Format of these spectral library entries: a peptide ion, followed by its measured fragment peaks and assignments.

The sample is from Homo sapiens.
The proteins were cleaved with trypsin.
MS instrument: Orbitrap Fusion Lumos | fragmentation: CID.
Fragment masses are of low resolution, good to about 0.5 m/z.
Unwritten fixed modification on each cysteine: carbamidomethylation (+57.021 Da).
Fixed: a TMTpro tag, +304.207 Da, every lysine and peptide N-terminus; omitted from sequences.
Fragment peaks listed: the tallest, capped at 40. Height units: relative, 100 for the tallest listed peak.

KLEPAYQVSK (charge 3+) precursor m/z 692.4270
BEGIN PEAKS
(354.2,5)
(369.1,4) b1++
(451.2,8) y1
(490.3,43) b3++
(491.0,5)
(508.2,9)
(537.2,6)
(538.2,37) y2
(539.1,8) y2 M+1
(542.1,7)
(548.8,6) y7++
(574.2,23) b5++
(583.9,4)
(592.8,15)
(630.3,5)
(637.4,20) y3
(641.8,8)
(648.3,4)
(655.9,31) b6++
(664.3,4)
(671.5,12)
(674.3,15)
(676.9,5)
(683.2,17)
(686.5,8) precursor-H2O+++
(706.2,5)
(720.0,38) b7++
(765.3,16) y4
(769.4,50) b8++
(812.9,8) b9++
(824.5,5)
(923.6,12)
(928.4,9) y5
(951.5,10) a3
(959.4,18)
(960.6,100)
(974.6,4)
(979.5,8) b3
(1012.3,9)
(1096.5,15) y7
END PEAKS
Estimated confidence: firm, 99%

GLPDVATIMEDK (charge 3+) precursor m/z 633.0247
BEGIN PEAKS
(388.3,4)
(451.3,29) y1
(452.0,5)
(470.8,14)
(479.8,10) b7++
(520.7,4) y6++
(527.3,100) b8-H2O++
(536.2,35) b8++
(536.9,5)
(548.3,3) y2-H2O
(550.4,7)
(553.3,6)
(565.3,5)
(566.4,31) y2
(576.0,4)
(590.3,5)
(592.7,5)
(601.8,47) b9++
(606.4,4)
(611.6,4)
(615.2,4)
(617.6,9)
(618.8,4)
(620.8,9)
(621.7,3)
(623.6,14)
(626.8,3)
(666.3,17) b10++
(674.3,12)
(677.5,5)
(695.3,25) y3
(711.6,4)
(723.9,19) b11++
(808.2,5) y4-H2O
(826.3,31) y4
(853.3,5)
(857.4,5) b6
(940.4,5) b7-H2O
(958.5,4) b7
(1071.7,9) b8
END PEAKS
Estimated confidence: firm, 99%